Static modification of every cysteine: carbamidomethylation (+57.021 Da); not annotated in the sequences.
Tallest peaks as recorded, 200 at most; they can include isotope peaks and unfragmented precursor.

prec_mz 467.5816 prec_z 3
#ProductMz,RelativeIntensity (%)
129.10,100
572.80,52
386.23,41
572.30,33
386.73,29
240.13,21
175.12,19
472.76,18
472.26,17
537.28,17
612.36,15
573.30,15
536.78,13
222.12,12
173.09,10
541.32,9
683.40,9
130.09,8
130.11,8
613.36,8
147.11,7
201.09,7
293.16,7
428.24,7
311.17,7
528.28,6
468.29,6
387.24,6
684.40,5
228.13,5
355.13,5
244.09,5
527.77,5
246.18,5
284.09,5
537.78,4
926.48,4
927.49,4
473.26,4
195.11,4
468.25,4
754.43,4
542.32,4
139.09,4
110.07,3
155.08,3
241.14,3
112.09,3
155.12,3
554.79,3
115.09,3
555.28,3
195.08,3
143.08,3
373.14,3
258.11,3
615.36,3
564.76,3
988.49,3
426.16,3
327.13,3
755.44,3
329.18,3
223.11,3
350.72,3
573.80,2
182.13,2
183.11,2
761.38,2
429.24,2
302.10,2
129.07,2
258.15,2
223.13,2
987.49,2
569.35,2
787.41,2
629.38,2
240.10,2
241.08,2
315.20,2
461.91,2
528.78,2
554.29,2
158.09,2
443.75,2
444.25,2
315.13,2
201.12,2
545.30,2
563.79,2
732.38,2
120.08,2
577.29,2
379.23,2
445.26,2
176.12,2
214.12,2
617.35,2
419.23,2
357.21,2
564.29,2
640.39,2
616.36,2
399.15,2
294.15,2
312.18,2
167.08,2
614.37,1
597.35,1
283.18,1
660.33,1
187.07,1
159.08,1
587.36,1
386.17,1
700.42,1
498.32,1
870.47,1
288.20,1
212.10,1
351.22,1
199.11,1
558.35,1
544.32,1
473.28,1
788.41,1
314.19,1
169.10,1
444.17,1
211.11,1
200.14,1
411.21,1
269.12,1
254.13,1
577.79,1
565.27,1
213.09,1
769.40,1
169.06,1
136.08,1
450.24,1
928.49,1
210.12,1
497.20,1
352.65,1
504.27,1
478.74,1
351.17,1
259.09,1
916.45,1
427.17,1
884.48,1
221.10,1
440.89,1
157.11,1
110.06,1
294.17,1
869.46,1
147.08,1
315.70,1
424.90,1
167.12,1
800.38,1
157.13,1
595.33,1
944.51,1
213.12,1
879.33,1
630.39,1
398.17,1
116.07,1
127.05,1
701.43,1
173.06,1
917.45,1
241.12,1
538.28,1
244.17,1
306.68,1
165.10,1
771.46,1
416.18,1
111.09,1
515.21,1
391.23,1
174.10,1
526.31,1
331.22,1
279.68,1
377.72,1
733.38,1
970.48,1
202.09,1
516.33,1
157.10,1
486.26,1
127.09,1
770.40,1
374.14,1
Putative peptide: EKAEGDAAALNRR
Posterior probability: 99%
Not ruled out: nothing close
Formula: C56H97N21O21
Calculated mass: 1399.7168 Da
Intensity explained: 46%
Backbone bonds with an ion: 11 of 12
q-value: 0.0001
Protein: Tropomyosin alpha-4 chain (Tpm4, Q6IRU2)
Taxon: Mus musculus
Interpreted peaks:
- 112.09: imm. R-NH3
- 157.11: y1-H2O
- 158.09: y1-NH3
- 175.12: y1
- 176.12: y1 iso1
- 214.12: int AAA
- 221.10: b4-NH3++
- 240.10: int AEG-H2O
- 240.13: b2-H2O
- 241.12: b2-NH3
- 241.14: b2-H2O iso1
- 244.09: int GDA
- 258.11: int AEG
- 258.15: b2
- 279.68: y4++
- 284.09: int EGD-H2O
- 302.10: int EGD
- 306.68: y5-NH3++
- 311.17: b3-H2O
- 312.18: b3-H2O iso1
- 314.19: y2-NH3
- 315.13: int GDAA
- 315.20: y5++
- 315.70: y5++ iso1
- 329.18: b3
- 331.22: y2
- 350.72: y6++
- 351.22: y6++ iso1
- 373.14: int AEGD
- 374.14: int AEGD iso1
- 377.72: y7-NH3++
- 386.23: y7++
- 386.73: y7++ iso1
- 387.24: y7++ iso2
- 428.24: y3-NH3
- 429.24: y3-NH3 iso1
- 443.75: y8++
- 444.25: y8++ iso1
- 445.26: y3
- 472.26: y9++
- 472.76: y9++ iso1
- 473.26: y9++ iso2
- 478.74: b10++
- 527.77: y10-H2O++
- 536.78: y10++
- 537.28: y10++ iso1
- 537.78: y10++ iso2
- 538.28: y10++ iso3
- 541.32: y4-NH3
- 542.32: y4-NH3 iso1
- 558.35: y4
- 572.30: y11++
- 612.36: y5-NH3
- 613.36: y5-NH3 iso1
- 614.37: y5-NH3 iso2
- 629.38: y5
- 630.39: y5 iso1
- 683.40: y6-NH3
- 684.40: y6-NH3 iso1
- 700.42: y6
- 701.43: y6 iso1
- 754.43: y7-NH3
- 755.44: y7-NH3 iso1
- 771.46: y7
- 869.46: y8-NH3
- 926.48: y9-NH3
- 927.49: y9-NH3 iso1
- 928.49: y9-NH3 iso2

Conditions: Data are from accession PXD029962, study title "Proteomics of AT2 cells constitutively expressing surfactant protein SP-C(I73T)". Origin (species): Mus musculus. The enzyme used for digestion was trypsin. Recorded with HCD fragmentation (instrument: Q Exactive HF).